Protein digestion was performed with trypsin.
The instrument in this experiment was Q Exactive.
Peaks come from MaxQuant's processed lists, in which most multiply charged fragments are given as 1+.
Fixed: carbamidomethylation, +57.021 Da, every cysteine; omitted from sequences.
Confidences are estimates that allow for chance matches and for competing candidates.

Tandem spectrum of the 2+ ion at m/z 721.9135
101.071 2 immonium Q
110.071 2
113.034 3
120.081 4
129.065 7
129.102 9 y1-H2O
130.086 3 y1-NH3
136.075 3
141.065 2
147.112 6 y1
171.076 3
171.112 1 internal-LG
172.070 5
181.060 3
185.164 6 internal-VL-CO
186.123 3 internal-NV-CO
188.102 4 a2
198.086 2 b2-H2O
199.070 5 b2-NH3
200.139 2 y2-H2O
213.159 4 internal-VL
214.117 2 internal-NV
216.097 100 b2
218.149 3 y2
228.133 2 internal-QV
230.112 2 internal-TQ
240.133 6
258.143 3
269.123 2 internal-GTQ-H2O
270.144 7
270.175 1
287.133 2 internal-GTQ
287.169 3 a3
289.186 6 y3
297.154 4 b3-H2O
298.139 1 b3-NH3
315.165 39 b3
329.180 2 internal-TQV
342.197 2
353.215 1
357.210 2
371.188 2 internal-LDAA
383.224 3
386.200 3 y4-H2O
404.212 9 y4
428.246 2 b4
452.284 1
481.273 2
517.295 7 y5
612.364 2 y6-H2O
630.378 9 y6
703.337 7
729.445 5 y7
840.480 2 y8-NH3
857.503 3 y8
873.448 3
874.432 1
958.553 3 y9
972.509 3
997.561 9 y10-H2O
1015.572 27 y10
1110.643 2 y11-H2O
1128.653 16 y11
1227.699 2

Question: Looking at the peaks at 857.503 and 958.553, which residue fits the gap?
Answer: Observed 101.050, residue mass 101.048, matched to threonine (T).

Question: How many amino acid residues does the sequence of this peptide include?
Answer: Number of residues: 14.

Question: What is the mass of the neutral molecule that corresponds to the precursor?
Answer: Result 1441.812 Da; calc: (m/z − 1.00728) × 2.

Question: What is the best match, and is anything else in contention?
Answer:
* TNVLGTQVLLDAAK: confident

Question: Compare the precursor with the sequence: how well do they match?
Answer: The calculated m/z is 721.9143, so the error is -1.1 ppm.